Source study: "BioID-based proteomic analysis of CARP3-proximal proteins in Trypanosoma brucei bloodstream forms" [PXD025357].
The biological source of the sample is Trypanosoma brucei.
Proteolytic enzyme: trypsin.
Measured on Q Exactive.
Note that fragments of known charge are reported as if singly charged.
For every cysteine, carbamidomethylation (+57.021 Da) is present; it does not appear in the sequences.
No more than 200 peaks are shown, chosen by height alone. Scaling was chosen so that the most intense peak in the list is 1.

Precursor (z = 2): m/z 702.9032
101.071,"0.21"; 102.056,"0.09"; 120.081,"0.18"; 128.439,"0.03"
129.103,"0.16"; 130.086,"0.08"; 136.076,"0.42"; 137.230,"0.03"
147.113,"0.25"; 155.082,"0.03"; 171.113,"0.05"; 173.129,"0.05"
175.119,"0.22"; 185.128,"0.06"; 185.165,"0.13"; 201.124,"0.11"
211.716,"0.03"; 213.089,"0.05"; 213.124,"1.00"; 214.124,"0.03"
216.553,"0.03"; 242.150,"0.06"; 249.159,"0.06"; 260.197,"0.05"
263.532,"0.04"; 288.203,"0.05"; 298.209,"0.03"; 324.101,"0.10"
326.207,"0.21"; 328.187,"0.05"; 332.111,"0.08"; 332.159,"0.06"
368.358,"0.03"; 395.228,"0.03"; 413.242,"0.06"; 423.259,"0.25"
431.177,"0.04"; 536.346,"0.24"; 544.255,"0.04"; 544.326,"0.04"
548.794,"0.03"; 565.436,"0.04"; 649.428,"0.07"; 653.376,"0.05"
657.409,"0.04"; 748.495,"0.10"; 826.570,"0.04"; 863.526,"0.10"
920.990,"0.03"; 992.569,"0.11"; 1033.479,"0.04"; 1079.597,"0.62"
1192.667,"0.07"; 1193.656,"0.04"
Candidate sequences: {"[+42.0106]-AVLSEDVLLYLK": "99%"}
Mods: acetylation on the N-terminus
Molecular formula: C66H109N13O20
Calculated monoisotopic mass: 1403.7912 Da
Mass error: +0.5 ppm
Bonds covered: 10 of 11
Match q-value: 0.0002
What each peak is:
  213.124 b_2
  1079.597 y_9
  136.076 imm(Y)
  147.113 y_1
  423.259 y_3
  536.346 y_4
  326.207 b_3
  129.103 y_1-H2O
  992.569 y_8
  201.124 LS internal
  748.495 y_6
  863.526 y_7
  102.056 imm(E)
  130.086 y_1-NH3
  332.111 SED internal
  1192.667 y_10
  649.428 y_5
  413.242 b_4
  185.128 a_2
  328.187 DVL internal
  173.129 LS-CO internal
  260.197 y_2
  431.177 SEDV internal
  395.228 b_4-H2O
  298.209 a_3